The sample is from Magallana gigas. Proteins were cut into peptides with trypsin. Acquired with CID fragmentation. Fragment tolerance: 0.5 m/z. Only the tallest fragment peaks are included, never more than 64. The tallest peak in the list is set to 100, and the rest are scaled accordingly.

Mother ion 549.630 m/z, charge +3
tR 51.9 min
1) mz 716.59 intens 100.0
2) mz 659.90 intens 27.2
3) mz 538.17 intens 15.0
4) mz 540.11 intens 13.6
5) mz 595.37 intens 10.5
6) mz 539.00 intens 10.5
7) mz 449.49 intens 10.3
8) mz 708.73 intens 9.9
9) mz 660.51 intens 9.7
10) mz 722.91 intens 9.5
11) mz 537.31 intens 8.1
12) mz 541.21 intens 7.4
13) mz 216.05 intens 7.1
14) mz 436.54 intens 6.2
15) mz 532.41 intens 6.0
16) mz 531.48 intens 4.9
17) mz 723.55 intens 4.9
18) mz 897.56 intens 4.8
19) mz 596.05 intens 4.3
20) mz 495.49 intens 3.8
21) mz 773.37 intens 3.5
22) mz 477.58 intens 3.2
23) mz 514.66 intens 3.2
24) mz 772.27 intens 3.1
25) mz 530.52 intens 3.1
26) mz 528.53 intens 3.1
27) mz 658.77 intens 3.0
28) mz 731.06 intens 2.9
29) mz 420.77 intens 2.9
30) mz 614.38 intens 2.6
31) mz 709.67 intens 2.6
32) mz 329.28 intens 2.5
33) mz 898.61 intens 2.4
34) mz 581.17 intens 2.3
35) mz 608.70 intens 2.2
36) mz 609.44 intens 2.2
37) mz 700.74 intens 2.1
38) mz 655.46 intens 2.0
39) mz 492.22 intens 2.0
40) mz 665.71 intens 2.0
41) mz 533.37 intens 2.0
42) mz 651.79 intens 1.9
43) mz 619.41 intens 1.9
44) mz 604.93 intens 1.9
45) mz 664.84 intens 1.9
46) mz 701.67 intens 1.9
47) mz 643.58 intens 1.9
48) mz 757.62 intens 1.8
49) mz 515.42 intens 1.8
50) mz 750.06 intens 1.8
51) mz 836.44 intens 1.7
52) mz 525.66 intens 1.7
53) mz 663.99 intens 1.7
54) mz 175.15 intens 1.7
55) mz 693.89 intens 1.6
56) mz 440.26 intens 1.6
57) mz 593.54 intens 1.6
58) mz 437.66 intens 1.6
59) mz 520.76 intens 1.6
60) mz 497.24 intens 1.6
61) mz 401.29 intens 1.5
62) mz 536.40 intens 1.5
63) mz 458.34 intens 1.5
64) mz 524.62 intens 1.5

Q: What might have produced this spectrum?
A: SQLEISTIRSEIDR
Match confidence: 0.99

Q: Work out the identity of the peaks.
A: 532.41 y4+, 495.49 y8++, 595.37 y10++ +IS, 659.90 y11++ +E, 716.59 y12++ +L, 216.05 b2+ +SQ, 329.28 b3+ +L, 533.37 y4+ 13C

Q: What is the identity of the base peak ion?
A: m/z 716.59, ion y12++, the last 12 residues (LEISTIRSEIDR), charge 2+.

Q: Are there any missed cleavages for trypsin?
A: Yes; the enzyme missed 1, after R9.